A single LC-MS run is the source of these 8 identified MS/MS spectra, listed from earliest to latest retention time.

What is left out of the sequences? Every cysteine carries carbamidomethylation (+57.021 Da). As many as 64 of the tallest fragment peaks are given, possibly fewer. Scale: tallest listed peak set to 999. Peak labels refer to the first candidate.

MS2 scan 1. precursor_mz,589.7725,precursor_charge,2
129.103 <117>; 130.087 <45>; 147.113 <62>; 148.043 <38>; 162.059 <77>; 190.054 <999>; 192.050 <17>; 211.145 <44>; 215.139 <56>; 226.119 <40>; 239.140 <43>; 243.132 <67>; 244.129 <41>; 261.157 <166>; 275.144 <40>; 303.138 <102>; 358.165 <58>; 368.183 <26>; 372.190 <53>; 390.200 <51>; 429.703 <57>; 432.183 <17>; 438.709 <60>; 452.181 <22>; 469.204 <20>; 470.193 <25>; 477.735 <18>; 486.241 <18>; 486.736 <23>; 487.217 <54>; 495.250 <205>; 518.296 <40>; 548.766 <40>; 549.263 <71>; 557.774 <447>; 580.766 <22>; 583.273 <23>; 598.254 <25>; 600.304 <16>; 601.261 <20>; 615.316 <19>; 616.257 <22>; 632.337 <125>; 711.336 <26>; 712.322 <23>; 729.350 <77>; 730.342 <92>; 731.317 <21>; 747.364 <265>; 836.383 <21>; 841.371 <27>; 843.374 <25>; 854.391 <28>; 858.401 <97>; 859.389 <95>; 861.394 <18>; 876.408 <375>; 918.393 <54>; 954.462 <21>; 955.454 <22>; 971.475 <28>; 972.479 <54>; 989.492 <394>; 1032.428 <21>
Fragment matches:
y1 147.113
y2 261.157
y3 390.200
y4 518.296
y5 632.337
y6 747.364
y7 876.408
y7^2 438.709
y8 989.492
y8^2 495.250
b1 190.054
b2 303.138
b3 432.183
b7 918.393
b8 1032.428
y1-18 129.103
y1-17 130.087
y2-17 244.129
y3-18 372.190
y5-17 615.316
y6-18 729.350
y6-17 730.342
y7-18 858.401
y7-17 859.389
y7-18^2 429.703
y8-18 971.475
y8-18^2 486.241
y8-17^2 486.736
b2-64 239.140
b3-64 368.183
b7-64 854.391
a1 162.059
a2 275.144
p-64^2 557.774
p-18^2 580.766
int. IE-28 215.139
int. IE 243.132
int. IED 358.165
int. EDNK 487.217
Best hit: [+42.0106]-M[+15.9949]IEDNKENK [0.99]
Precursor mass error: +1.6 ppm

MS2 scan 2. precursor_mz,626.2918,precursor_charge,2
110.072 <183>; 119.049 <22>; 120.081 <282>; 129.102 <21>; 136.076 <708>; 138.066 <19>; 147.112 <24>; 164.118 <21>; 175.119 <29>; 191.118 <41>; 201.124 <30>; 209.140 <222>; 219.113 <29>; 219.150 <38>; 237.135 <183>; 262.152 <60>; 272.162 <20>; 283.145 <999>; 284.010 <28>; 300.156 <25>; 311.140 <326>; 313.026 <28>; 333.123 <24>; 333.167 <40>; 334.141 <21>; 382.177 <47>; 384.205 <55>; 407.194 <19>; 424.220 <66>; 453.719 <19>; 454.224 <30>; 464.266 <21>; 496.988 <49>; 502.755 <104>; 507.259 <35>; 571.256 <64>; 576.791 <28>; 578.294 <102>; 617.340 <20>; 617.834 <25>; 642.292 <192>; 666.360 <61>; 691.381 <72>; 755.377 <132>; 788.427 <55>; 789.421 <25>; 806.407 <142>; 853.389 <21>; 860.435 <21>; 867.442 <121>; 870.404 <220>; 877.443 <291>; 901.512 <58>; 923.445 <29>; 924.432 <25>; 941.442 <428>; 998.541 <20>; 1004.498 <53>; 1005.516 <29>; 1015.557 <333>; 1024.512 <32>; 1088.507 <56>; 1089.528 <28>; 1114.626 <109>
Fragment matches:
y1 147.112
y3 424.220
y4 571.256
y5 642.292
y6 755.377
y7 870.404
y8 941.442
y9 1088.507
b2 311.140
b3 382.177
y1-18 129.102
y3-17 407.194
y4-64 507.259
y5-64 578.294
y6-64 691.381
y7-64 806.407
y8-64 877.443
y9-64 1024.512
a2 283.145
int. FA-28 191.118
int. FA 219.113
int. ADL 300.156
int. AM[+15.9949]N 333.123
int. FAD 334.141
immonium F 120.081
immonium Y 136.076
Best hit: YFADLAM[+15.9949]NYK [0.99]
Precursor mass error: +3.9 ppm

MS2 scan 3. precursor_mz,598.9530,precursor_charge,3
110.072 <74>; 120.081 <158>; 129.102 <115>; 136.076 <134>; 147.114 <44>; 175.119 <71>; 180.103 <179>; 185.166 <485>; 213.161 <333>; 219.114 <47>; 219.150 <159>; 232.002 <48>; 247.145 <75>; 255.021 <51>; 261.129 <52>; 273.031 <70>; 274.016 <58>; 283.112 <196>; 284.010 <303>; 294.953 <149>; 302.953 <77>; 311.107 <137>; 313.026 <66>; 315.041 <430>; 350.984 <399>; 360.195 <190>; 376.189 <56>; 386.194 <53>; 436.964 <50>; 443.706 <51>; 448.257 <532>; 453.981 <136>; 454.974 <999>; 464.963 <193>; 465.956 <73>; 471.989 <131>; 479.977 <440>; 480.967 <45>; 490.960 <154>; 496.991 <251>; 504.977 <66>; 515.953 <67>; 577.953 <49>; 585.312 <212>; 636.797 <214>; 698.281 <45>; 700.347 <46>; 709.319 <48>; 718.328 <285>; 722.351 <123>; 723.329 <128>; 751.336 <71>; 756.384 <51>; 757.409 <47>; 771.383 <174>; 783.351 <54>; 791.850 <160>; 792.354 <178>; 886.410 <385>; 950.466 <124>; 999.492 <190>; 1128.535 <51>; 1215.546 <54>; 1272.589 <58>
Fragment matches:
y1 147.114
y4 448.257
y5 585.312
y6 700.347
y7 771.383
y7^2 386.194
y8 886.410
y8^2 443.706
y9 999.492
y10 1128.535
y12 1272.589
y12^2 636.797
y13^2 718.328
y14^2 791.850
b2 213.161
b3 360.195
b14^2 751.336
y1-18 129.102
y13-18^2 709.319
a2 185.166
immonium H 110.072
immonium F 120.081
immonium Y 136.076
y14^2 iso1 792.354
Best hit: VLM[+15.9949]YGSELDADHPGFK [0.99]
Precursor mass error: +4.3 ppm

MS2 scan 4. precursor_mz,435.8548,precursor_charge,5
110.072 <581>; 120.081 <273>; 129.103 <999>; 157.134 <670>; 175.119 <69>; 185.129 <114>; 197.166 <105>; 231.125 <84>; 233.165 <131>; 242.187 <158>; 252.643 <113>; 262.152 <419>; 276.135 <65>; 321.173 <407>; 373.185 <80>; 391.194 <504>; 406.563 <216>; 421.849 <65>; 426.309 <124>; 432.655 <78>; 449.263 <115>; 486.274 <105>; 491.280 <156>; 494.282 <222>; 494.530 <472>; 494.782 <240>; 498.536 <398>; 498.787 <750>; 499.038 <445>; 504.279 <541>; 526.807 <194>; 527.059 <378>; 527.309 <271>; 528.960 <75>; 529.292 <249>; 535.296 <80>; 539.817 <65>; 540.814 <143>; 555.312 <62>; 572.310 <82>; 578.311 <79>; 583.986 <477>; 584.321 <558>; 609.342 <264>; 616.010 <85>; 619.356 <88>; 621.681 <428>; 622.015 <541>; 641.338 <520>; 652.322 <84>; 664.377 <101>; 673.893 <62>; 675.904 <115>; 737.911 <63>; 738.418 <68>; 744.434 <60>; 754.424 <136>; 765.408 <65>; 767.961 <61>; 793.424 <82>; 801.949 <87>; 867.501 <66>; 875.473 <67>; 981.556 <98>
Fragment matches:
y1 175.119
y2 262.152
y3 391.194
y4 504.279
y4^2 252.643
y5 641.338
y5^2 321.173
y6 754.424
y7 867.501
y8 981.556
y8^2 491.280
y9^2 540.814
y10^2 609.342
y10^3 406.563
y11^3 449.263
y12^2 737.911
y13^2 801.949
y14^2 875.473
y14^3 583.986
y15^3 621.681
y16^3 664.377
b2 185.129
b4 426.309
b13^2 767.961
y3-18 373.185
y13-17^2 793.424
a2 157.134
int. LK 242.187
int. FQ 276.135
immonium H 110.072
immonium F 120.081
y14^3 iso1 584.321
y15^3 iso1 622.015
y12^2 iso1 738.418
Best hit: ALKIFQEKHVNLLHIESR [0.99]
Precursor mass error: +2.4 ppm

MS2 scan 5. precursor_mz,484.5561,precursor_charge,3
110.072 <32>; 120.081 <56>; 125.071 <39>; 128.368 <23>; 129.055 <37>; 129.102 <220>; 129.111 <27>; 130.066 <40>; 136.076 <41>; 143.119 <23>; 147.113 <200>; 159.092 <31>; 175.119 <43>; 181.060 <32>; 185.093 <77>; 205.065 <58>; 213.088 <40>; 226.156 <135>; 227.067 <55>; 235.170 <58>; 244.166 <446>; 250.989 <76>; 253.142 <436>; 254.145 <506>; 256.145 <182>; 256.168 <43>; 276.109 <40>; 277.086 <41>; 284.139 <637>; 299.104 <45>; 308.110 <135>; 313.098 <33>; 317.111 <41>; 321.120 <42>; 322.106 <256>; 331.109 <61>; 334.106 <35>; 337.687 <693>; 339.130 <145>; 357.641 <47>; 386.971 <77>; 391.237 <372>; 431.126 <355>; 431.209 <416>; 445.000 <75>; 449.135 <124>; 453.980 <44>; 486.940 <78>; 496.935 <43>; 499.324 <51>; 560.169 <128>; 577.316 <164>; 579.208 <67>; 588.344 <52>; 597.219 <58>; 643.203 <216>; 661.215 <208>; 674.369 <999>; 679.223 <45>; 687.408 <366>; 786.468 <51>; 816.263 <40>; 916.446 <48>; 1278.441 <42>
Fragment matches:
y1 147.113
y2 244.166
y3 391.237
y4 577.316
y5 674.369
y5^2 337.687
b4 449.135
b6 679.223
y1-18 129.102
y2-18 226.156
b2-18 227.067
b4-18 431.126
b5-18 560.169
b6-18 661.215
int. GM[+15.9949] 205.065
int. PW-28 256.145
int. M[+15.9949]E 277.086
int. PW 284.139
int. GM[+15.9949]E 334.106
int. PWF 431.209
immonium F 120.081
immonium W 159.092
Best hit: EDGM[+15.9949]ETVPWFPK [0.99]
Precursor mass error: +1.8 ppm

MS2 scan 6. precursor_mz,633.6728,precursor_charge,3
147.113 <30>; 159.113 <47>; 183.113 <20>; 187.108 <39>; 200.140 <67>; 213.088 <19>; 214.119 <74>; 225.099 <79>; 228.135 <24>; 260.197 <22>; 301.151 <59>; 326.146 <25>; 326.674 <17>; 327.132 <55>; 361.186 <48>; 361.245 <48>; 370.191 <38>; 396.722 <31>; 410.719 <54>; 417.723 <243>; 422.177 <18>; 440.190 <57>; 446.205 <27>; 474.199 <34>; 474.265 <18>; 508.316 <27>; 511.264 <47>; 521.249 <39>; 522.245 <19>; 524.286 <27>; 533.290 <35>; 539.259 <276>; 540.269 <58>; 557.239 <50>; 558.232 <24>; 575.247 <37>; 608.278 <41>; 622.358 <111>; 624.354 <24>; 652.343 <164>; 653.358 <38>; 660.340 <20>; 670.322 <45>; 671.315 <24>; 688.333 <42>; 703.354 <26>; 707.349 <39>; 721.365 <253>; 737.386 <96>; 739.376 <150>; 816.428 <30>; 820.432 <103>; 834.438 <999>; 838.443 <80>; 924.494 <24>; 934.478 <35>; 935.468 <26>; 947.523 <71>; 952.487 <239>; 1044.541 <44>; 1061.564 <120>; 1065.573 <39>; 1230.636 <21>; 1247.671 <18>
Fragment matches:
y1 147.113
y2 260.197
y3 361.245
y4 508.316
y5 622.358
y6 737.386
y7 834.438
y7^2 417.723
y8 947.523
y8^2 474.265
y9 1061.564
y11 1247.671
b2 225.099
b3 326.146
b4 440.190
b5 539.259
b6 652.343
b6^2 326.674
b7 739.376
b7^2 370.191
b8 838.443
b9 952.487
b10 1065.573
b10^2 533.290
y7-18 816.428
y9-17 1044.541
y11-17 1230.636
b4-18 422.177
b5-18 521.249
b7-18 721.365
b7-18^2 361.186
b8-18 820.432
b8-18^2 410.719
b9-18 934.478
b9-17 935.468
b10-18^2 524.286
a5 511.264
a9 924.494
int. SV-28 159.113
int. SV 187.108
int. NL-28 200.140
int. PD 213.088
int. NV 214.119
int. NL 228.135
int. SVN 301.151
int. PDN 327.132
int. PDNF 474.199
int. PDNFT 575.247
int. PDNFTL 688.333
Best hit: SHTNVLSVNLPDNFTLK [0.99]
Precursor mass error: +3.6 ppm

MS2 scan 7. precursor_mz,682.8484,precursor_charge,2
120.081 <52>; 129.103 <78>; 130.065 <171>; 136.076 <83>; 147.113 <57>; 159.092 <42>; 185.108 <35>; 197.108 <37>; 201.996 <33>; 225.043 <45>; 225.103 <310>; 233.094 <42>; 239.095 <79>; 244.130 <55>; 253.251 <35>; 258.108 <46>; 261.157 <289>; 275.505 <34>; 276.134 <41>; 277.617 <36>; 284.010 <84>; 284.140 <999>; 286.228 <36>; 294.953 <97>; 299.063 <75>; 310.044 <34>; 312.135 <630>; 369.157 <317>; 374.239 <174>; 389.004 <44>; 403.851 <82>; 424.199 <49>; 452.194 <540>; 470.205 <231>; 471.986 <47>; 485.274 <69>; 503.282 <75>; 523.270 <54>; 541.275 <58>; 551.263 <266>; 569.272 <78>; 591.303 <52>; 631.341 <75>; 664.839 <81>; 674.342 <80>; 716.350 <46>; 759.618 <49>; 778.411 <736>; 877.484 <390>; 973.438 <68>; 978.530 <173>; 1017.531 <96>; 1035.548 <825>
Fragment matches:
y1 147.113
y2 261.157
y3 374.239
y4 503.282
y5 631.341
y6 778.411
y7 877.484
y8 978.530
y9 1035.548
y1-18 129.103
y2-17 244.130
y4-18 485.274
y9-18 1017.531
b2-18 312.135
b3-18 369.157
b4-18 470.205
b5-18 569.272
b6-18 716.350
b8-18 973.438
p-17^2 674.342
int. QE 258.108
int. FQ 276.134
immonium F 120.081
immonium W 159.092
Best hit: [+42.0106]-TWGTVFQELNK [0.99]
Precursor mass error: +3.7 ppm

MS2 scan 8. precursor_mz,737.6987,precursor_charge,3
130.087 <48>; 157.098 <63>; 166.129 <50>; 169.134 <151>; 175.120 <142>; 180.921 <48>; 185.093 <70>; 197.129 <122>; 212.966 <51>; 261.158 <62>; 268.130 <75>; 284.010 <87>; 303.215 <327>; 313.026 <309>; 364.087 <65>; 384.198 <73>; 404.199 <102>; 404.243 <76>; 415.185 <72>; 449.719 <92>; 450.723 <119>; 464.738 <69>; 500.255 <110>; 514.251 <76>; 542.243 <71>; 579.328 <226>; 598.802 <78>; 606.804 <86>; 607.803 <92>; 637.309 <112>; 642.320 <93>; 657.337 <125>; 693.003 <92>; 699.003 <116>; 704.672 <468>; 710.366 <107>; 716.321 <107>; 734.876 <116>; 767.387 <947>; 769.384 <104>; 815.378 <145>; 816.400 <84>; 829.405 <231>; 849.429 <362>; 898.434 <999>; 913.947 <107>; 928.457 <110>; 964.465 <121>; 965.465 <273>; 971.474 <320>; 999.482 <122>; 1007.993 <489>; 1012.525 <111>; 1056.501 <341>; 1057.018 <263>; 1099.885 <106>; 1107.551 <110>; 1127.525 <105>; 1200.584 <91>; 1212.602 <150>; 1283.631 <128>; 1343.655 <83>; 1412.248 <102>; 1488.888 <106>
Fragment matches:
y1 175.120
y2 303.215
y4 579.328
y5 710.366
y6 767.387
y6^2 384.198
y7 898.434
y7^2 449.719
y10 1212.602
y10^2 606.804
y11 1283.631
y11^2 642.320
y15^2 849.429
y16^2 913.947
y17^2 964.465
y18^2 1007.993
y19^2 1056.501
y19^3 704.672
b2 197.129
b5 514.251
b8 815.378
b9 928.457
b10 999.482
b12 1200.584
y9-18 1107.551
a2 169.134
int. PS-28 157.098
int. PS 185.093
int. PSTE 415.185
Best hit: VPSTETEALASNLMGMFEKR [0.99]
Precursor mass error: +1.4 ppm

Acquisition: The sample derives from Homo sapiens. Digestion protease: trypsin. Fragmentation: HCD.